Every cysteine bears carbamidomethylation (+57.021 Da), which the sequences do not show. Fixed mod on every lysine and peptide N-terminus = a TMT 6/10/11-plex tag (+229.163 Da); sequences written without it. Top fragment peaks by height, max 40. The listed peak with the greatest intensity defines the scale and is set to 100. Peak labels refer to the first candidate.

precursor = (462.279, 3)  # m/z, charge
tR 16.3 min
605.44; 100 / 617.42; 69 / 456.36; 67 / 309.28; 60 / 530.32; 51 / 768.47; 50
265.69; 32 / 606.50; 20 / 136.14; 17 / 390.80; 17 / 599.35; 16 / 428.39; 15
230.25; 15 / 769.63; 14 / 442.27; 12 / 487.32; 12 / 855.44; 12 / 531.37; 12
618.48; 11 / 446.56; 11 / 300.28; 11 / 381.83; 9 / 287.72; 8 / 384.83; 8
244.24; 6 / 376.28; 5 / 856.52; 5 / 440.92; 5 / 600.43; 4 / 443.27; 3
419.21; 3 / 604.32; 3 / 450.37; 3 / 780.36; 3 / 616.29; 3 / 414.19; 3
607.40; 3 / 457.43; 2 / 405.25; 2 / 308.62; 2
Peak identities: 376.28 [y1] | 230.25 [y2++] | 530.32 [y3] | 265.69 [y3++] | 617.42 [y4] | 309.28 [y4++] | 780.36 [y5] | 390.80 [y5++] | 605.44 [b3] | 768.47 [b4] | 384.83 [b4++] | 855.44 [b5] | 428.39 [b5++] | 599.35 [y4-H2O] | 300.28 [y4-H2O++] | 381.83 [y5-H2O++] | 419.21 [b5-H2O++] | 442.27 [b2 or y2-NH3] | 456.36 [parent-H2O+++] | 136.14 [immonium Y] | 531.37 [y3 isotope] | 600.43 [y4-H2O isotope] | 606.50 [b3 isotope] | 618.48 [y4 isotope] | 769.63 [b4 isotope] | 856.52 [b5 isotope]
Candidates:
1) VLYYSAT(-18.01)K - strong, 90%
Chemical formula: C61[13C]8H107N11[15N]2O16; Monoisotopic mass: 1383.8168 Da; Cleavages seen: 5 of 7; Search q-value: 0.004; From protein: DNA (cytosine-5)-methyltransferase 1 (DNMT1, P26358); Protein positions: 921-928; Measured neutral mass: 1383.815 Da; Residues the ladder does not order: V1-Y3

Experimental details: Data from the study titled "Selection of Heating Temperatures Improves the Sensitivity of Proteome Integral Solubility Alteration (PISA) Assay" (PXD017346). The sample is from Homo sapiens. The sample: material: cell line lysate. Proteins were subjected to digestion with trypsin. How were the spectra acquired? On Orbitrap Fusion, using CID. Expect fragment mass errors of up to 0.5 m/z.